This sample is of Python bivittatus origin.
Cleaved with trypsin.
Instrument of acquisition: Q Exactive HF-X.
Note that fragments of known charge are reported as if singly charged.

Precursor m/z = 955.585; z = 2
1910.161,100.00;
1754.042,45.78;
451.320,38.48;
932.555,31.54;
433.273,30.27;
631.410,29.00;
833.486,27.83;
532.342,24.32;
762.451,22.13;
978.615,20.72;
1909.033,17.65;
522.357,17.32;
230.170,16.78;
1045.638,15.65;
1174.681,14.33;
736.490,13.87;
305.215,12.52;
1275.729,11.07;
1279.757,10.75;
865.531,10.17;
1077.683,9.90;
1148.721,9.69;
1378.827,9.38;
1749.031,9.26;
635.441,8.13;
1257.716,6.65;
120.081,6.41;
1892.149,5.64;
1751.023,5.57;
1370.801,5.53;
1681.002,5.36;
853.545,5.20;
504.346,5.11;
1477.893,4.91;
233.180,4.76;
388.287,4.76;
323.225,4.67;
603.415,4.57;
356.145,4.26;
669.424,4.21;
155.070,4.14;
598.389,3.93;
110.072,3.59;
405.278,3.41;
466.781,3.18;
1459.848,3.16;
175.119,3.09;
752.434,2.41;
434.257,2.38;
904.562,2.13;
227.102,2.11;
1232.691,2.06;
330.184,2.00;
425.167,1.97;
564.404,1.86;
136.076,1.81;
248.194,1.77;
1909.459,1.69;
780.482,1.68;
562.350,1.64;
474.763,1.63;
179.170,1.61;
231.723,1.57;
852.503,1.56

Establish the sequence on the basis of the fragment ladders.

With a charge of 2+, the precursor at m/z 955.585 amounts to 1909.155 Da as a neutral molecule.

y series, C-terminal residue first, counted from water plus a proton (19.018):
y1 451.320: +432.302 = K(+304.21)
y2 522.357: +71.037 = A
y3 635.441: +113.084 = L/I
y4 736.490: +101.049 = T
y5 865.531: +129.041 = E
y6 978.615: +113.084 = L/I
y7 1077.683: +99.068 = V
y8 1148.721: +71.038 = A
y9 1279.757: +131.036 = M
y10 1378.827: +99.070 = V
y11 1477.893: +99.066 = V
Final y -> MH+: 432.27 = Q with the terminal +304.21

b ladder, read from the N-terminal end, beginning with a proton (1.007):
b1 433.273: +432.266 = Q with the terminal +304.21
b2 532.342: +99.069 = V
b3 631.410: +99.068 = V
b4 762.451: +131.041 = M
b5 833.486: +71.035 = A
b6 932.555: +99.069 = V
b7 1045.638: +113.083 = L/I
b8 1174.681: +129.043 = E
b9 1275.729: +101.048 = T
b11 1459.848: +184.119 = a gap consistent with A + L/I
Gap from the last b ion to MH+ - H2O: 432.30 = K(+304.21)

It matches (tmtpro)-QVVMAVLETLAK(tmtpro), which is 1909.157 Da by calculation. Caveat: nothing in these steps tells L from I.

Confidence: confident
Annotation: 305.215 (whole tag) | 330.184 (VVM internal) | 405.278 (a1) | 433.273 (b1) | 451.320 (y1) | 504.346 (a2) | 522.357 (y2) | 532.342 (b2) | 603.415 (a3) | 631.410 (b3) | 635.441 (y3) | 736.490 (y4) | 762.451 (b4) | 833.486 (b5) | 865.531 (y5) | 904.562 (a6) | 932.555 (b6) | 978.615 (y6) | 1045.638 (b7) | 1077.683 (y7) | 1148.721 (y8) | 1174.681 (b8) | 1257.716 (b9-H2O) | 1275.729 (b9) | 1279.757 (y9) | 1370.801 (b10-H2O) | 1378.827 (y10) | 1459.848 (b11) | 1477.893 (y11) | 1910.161 (parent)